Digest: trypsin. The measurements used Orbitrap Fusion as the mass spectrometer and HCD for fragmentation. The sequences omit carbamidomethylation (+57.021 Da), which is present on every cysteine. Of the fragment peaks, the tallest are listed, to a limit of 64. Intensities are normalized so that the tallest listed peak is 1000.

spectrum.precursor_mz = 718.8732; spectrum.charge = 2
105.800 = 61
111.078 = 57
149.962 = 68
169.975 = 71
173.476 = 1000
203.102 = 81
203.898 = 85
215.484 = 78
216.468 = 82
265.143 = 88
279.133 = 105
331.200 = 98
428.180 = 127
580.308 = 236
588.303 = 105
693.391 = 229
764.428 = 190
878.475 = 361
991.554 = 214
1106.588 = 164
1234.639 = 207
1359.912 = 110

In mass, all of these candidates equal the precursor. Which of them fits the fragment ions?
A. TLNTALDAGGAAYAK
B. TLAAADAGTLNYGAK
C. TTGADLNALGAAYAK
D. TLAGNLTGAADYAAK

C, i.e. TTGADLNALGAAYAK.

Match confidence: 99%
Interpreted peaks:
203.102,b2
428.180,b5-H2O
580.308,y6
693.391,y7
764.428,y8
878.475,y9
991.554,y10
1106.588,y11
1234.639,y13